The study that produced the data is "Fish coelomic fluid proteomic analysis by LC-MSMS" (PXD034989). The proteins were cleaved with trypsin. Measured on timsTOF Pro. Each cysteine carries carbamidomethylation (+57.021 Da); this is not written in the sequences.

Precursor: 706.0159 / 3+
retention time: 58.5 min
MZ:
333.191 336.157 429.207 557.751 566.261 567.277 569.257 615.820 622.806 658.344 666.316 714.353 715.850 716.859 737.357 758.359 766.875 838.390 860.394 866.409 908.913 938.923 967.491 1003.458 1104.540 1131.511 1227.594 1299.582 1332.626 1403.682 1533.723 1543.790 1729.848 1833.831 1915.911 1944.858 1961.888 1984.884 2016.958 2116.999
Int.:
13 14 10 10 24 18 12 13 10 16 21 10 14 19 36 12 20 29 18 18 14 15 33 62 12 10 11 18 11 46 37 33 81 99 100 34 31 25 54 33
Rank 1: VTGEGELVSIQHEYNIDGR [99%]
PTMs: none; Theoretical neutral mass: 2115.0233 Da; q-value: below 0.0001; Residues the ladder does not order: G3-E4, G5-E6, Y14-R19
Fragment ions: 557.75 [y9-NH3++] | 566.26 [y9++] | 622.81 [y10++] | 666.32 [y11++] | 715.85 [y12++] | 737.36 [y6+] | 866.41 [y7+] | 1003.46 [y8+] | 1131.51 [y9+] | 1543.79 [y13+] | 1729.85 [y15+] | 1915.91 [y17+] | 2016.96 [y18+]